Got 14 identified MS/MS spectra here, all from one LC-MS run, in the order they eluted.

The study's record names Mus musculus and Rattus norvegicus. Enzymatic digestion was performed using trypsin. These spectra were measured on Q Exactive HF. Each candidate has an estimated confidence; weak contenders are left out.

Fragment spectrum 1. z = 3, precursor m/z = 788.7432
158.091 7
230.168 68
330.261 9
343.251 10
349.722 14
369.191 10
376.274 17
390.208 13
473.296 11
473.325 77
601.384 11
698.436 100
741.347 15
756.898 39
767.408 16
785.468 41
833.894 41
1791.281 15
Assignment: [TMT6plex]-RSESTGSSAGPSM[Oxidation]VSPGAPK[TMT6plex]
Confidence: 90%
Annotated peaks: 376.274 y1, 473.325 y2, 601.384 y4, 698.436 y5, 349.722 y5(2+), 785.468 y6, 473.296 b2, 833.894 b15(2+), 767.408 precursor-64(3+), 230.168 tag ion

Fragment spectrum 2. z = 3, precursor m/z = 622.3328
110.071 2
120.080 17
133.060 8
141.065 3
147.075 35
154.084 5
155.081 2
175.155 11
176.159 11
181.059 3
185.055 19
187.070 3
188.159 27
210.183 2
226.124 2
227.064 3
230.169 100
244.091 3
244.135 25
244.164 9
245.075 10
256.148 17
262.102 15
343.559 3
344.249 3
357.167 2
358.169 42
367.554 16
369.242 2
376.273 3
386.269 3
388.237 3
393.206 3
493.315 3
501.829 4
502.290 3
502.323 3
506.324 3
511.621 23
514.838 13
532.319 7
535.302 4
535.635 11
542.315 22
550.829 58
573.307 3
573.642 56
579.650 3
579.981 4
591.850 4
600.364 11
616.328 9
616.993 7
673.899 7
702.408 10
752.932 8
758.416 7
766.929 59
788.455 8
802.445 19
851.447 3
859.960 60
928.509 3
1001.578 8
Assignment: [TMT6plex]-RK[TMT6plex]QNDVFGEADQ
Confidence: 99%
Annotated peaks: 147.075 y1, 262.102 y2, 386.269 b1, 493.315 b4(2+), 550.829 b5(2+), 600.364 b6(2+), 673.899 b7(2+), 702.408 b8(2+), 766.929 b9(2+), 802.445 b10(2+), 859.960 b11(2+), 244.091 y2-18, 245.075 y2-17, 542.315 b5-17(2+), 591.850 b6-17(2+), 758.416 b9-17(2+), 851.447 b11-17(2+), 616.328 precursor-18(3+), 187.070 int(GE), 120.080 imm F, 230.169 tag ion

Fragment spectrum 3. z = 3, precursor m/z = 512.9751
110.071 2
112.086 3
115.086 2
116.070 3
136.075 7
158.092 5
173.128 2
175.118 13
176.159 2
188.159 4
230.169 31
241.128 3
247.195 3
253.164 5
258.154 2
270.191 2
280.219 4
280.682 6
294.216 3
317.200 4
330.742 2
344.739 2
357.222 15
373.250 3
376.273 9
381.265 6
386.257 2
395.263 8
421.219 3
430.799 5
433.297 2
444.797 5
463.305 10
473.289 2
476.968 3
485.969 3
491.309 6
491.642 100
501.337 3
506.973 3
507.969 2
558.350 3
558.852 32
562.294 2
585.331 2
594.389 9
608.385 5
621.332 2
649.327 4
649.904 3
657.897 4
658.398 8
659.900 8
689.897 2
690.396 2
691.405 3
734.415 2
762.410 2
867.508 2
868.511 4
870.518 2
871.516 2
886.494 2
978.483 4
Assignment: [TMT6plex]-K[TMT6plex]TTVLDVM[Oxidation]R
Confidence: 99%
Annotated peaks: 175.118 y1, 421.219 y3, 649.327 y5, 294.216 b1(2+), 344.739 b2(2+), 395.263 b3(2+), 444.797 b4(2+), 501.337 b5(2+), 558.852 b6(2+), 608.385 b7(2+), 158.092 y1-17, 258.154 y2-64, 357.222 y3-64, 585.331 y5-64, 886.494 y8-64, 386.257 b3-18(2+), 491.642 precursor-64(3+), 506.973 precursor-18(3+), 112.086 imm R-17, 230.169 tag ion

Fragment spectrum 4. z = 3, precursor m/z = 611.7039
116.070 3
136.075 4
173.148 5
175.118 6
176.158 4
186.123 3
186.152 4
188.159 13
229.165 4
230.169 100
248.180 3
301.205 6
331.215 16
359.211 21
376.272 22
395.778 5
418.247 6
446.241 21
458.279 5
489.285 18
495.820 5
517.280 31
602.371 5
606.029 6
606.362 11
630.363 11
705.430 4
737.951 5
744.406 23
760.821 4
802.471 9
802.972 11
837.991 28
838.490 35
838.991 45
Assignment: [TMT6plex]-ESAINVAEGK[TMT6plex]K[TMT6plex]
Confidence: 99%
Annotated peaks: 376.272 y1, 395.778 y3(2+), 495.820 y5(2+), 602.371 y7(2+), 737.951 y10(2+), 359.211 b1, 446.241 b2, 517.280 b3, 630.363 b4, 744.406 b5, 331.215 a1, 418.247 a2, 489.285 a3, 606.029 precursor-17(3+), 230.169 tag ion, 606.362 precursor-17(3+)+i

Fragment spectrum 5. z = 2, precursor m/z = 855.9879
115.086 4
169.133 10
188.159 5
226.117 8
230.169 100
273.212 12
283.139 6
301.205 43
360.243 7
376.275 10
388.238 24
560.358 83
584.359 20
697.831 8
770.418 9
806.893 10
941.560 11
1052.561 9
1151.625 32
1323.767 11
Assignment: [TMT6plex]-ASPVGEGPQVPSK[TMT6plex]
Confidence: 99%
Annotated peaks: 376.275 y1, 560.358 y3, 941.560 y7, 301.205 b1, 388.238 b2, 584.359 b4, 770.418 b6, 1052.561 b9, 1151.625 b10, 273.212 a1, 360.243 a2, 226.117 int(PQ), 283.139 int(GPQ), 230.169 tag ion

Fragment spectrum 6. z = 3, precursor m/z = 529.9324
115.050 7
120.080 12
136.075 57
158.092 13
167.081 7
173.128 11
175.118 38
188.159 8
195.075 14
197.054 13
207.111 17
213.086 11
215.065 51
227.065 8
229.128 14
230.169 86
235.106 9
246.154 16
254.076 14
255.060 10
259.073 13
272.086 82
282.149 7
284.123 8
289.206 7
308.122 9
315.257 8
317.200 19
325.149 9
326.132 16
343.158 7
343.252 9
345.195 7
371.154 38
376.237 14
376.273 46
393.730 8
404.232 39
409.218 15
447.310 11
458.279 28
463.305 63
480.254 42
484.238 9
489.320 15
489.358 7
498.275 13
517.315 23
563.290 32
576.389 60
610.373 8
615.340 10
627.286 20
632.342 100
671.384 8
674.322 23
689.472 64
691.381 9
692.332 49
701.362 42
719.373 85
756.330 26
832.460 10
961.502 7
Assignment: [TMT6plex]-SSLDSIEM[Oxidation]AYAR
Confidence: 99%
Annotated peaks: 175.118 y1, 246.154 y2, 409.218 y3, 480.254 y4, 627.286 y5, 756.330 y6, 317.200 b1, 404.232 b2, 517.315 b3, 632.342 b4, 719.373 b5, 832.460 b6, 961.502 b7, 158.092 y1-17, 229.128 y2-17, 563.290 y5-64, 692.332 y6-64, 701.362 b5-18, 289.206 a1, 376.237 a2, 489.320 a3, 691.381 a5, 136.075 imm Y, 230.169 tag ion

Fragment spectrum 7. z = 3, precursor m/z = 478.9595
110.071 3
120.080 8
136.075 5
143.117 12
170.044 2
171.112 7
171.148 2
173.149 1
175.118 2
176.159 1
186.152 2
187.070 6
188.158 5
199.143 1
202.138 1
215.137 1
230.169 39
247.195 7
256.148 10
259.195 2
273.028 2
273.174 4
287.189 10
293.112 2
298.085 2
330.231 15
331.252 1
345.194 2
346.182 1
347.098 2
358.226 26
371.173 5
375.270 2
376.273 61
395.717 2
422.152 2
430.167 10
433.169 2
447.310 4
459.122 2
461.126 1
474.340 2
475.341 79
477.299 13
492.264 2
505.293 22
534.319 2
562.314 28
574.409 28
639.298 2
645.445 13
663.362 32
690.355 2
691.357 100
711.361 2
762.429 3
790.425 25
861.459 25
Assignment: [TMT6plex]-GAFGEVAVVK[TMT6plex]
Confidence: 99%
Annotated peaks: 376.273 y1, 475.341 y2, 574.409 y3, 645.445 y4, 287.189 b1, 358.226 b2, 505.293 b3, 562.314 b4, 691.357 b5, 790.425 b6, 861.459 b7, 259.195 a1, 330.231 a2, 477.299 a3, 534.319 a4, 663.362 a5, 762.429 a6, 143.117 int(VA-28), 171.112 int(VA), 171.148 int(VV-28), 187.070 int(GE), 199.143 int(VV), 120.080 imm F, 230.169 tag ion

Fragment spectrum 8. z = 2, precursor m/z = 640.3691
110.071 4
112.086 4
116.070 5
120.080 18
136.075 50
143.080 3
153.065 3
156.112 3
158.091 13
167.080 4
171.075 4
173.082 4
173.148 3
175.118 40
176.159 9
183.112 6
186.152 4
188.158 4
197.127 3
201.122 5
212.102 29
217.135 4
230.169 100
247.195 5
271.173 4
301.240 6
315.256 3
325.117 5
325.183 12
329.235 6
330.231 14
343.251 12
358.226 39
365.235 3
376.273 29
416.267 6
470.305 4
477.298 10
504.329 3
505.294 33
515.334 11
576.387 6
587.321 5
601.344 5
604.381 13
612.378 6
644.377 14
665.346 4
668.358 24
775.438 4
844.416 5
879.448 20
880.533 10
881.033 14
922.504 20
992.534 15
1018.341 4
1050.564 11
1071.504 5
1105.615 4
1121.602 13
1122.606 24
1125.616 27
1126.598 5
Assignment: [TMT6plex]-QFYPNLIR
Confidence: 99%
Annotated peaks: 175.118 y1, 515.334 y4, 612.378 y5, 775.438 y6, 922.504 y7, 358.226 b1, 505.294 b2, 668.358 b3, 879.448 b5, 992.534 b6, 1105.615 b7, 158.091 y1-17, 271.173 y2-17, 330.231 a1, 477.298 a2, 212.102 int(PN), 325.183 int(PNL), 112.086 imm R-17, 120.080 imm F, 136.075 imm Y, 230.169 tag ion

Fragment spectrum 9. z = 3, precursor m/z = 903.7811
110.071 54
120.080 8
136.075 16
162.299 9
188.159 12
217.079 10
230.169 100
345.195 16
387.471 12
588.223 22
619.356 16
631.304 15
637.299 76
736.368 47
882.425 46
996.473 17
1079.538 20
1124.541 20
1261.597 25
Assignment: [TMT6plex]-DYEVITEQQIHQDDFGEGK[TMT6plex]
Confidence: 90%
Annotated peaks: 619.356 y4, 996.473 y7, 1124.541 y8, 1261.597 y9, 631.304 y9(2+), 345.195 b1, 637.299 b3, 736.368 b4, 1079.538 b7, 110.071 imm H, 120.080 imm F, 136.075 imm Y, 230.169 tag ion

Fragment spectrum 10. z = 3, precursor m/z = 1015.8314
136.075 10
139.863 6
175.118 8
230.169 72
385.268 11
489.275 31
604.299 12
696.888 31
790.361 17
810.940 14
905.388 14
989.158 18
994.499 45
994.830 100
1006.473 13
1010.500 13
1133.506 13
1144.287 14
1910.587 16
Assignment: [TMT6plex]-M[Oxidation]K[TMT6plex]VWTSGQVEEYDLDADDINSR
Confidence: 90%
Annotated peaks: 175.118 y1, 489.275 y4, 604.299 y5, 790.361 y7, 905.388 y8, 1133.506 y10, 696.888 b8(2+), 810.940 b10(2+), 994.499 precursor-64(3+), 136.075 imm Y, 230.169 tag ion, 994.830 precursor-64(3+)+i

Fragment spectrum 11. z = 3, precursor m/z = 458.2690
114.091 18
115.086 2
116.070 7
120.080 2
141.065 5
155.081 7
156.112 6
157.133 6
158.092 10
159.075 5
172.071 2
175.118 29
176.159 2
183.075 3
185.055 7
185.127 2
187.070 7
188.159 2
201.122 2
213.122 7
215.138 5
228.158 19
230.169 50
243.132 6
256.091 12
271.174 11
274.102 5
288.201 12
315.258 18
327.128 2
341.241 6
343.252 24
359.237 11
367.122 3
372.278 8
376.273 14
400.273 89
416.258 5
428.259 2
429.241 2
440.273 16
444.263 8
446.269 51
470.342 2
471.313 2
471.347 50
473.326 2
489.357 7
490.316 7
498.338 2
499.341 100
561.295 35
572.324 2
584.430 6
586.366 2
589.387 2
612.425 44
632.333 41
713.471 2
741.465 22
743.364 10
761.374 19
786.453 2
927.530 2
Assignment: [TMT6plex]-LGVLEADSAIR
Confidence: 99%
Annotated peaks: 175.118 y1, 288.201 y2, 359.237 y3, 446.269 y4, 561.295 y5, 632.333 y6, 761.374 y7, 343.252 b1, 400.273 b2, 499.341 b3, 612.425 b4, 741.465 b5, 927.530 b7, 158.092 y1-17, 271.174 y2-17, 428.259 y4-18, 429.241 y4-17, 743.364 y7-18, 315.258 a1, 372.278 a2, 471.347 a3, 584.430 a4, 713.471 a5, 141.065 int(SA-18), 157.133 int(AI-28), 159.075 int(SA), 185.127 int(AI), 187.070 int(AD), 215.138 int(LE-28), 243.132 int(LE), 256.091 int(ADS-18), 274.102 int(ADS), 230.169 tag ion

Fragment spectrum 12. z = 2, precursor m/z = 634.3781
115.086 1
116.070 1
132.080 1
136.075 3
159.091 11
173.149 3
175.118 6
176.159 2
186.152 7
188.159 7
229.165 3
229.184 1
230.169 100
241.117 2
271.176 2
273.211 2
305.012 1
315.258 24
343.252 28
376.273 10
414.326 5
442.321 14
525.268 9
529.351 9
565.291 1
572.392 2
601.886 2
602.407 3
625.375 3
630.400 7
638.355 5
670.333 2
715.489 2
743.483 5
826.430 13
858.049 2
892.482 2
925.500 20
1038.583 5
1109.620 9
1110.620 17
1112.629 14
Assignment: [TMT6plex]-IVSTLC[Methylthio]K[TMT6plex]
Confidence: 99%
Annotated peaks: 376.273 y1, 525.268 y2, 638.355 y3, 826.430 y5, 925.500 y6, 343.252 b1, 442.321 b2, 529.351 b3, 630.400 b4, 743.483 b5, 892.482 b6, 315.258 a1, 414.326 a2, 602.407 a4, 715.489 a5, 625.375 precursor-18(2+), 230.169 tag ion

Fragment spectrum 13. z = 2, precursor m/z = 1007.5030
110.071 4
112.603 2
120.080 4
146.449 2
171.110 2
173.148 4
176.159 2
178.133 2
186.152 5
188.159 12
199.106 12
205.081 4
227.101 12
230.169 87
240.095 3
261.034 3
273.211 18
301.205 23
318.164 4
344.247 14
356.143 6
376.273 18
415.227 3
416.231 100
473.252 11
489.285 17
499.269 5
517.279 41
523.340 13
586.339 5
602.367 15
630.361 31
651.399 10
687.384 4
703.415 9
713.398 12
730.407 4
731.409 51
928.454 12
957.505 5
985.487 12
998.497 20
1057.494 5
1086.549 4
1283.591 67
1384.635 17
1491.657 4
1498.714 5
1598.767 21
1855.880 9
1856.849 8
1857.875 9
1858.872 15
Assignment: [TMT6plex]-ADTLTPEEC[Methylthio]QQFK[TMT6plex]
Confidence: 99%
Annotated peaks: 376.273 y1, 523.340 y2, 651.399 y3, 928.454 y5, 1057.494 y6, 1283.591 y8, 1384.635 y9, 1598.767 y11, 301.205 b1, 416.231 b2, 517.279 b3, 630.361 b4, 731.409 b5, 957.505 b7, 1086.549 b8, 1491.657 b11, 499.269 b3-18, 713.398 b5-18, 273.211 a1, 489.285 a3, 602.367 a4, 703.415 a5, 998.497 precursor-18(2+), 171.110 int(TP-28), 199.106 int(TP), 227.101 int(PE), 356.143 int(PEE), 120.080 imm F, 230.169 tag ion

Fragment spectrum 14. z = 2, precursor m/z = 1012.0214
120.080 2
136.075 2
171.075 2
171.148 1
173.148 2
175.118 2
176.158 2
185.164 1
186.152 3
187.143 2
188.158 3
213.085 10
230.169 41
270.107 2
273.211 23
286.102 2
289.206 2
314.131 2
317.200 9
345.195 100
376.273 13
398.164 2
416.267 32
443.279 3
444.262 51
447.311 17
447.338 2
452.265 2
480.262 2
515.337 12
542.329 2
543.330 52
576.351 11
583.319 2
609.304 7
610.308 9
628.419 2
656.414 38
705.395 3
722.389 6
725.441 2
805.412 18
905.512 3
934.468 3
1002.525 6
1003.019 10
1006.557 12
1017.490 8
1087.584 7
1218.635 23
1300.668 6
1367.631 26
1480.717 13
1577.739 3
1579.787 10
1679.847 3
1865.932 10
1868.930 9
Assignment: [TMT6plex]-DVVIC[Methylthio]PDTSLEEAK[TMT6plex]
Confidence: 99%
Annotated peaks: 376.273 y1, 447.311 y2, 576.351 y3, 705.395 y4, 905.512 y6, 1006.557 y7, 1218.635 y9, 1367.631 y10, 1480.717 y11, 1579.787 y12, 345.195 b1, 444.262 b2, 543.330 b3, 656.414 b4, 805.412 b5, 1017.490 b7, 317.200 a1, 416.267 a2, 515.337 a3, 628.419 a4, 1003.019 precursor-18(2+), 213.085 int(PD), 314.131 int(PDT), 230.169 tag ion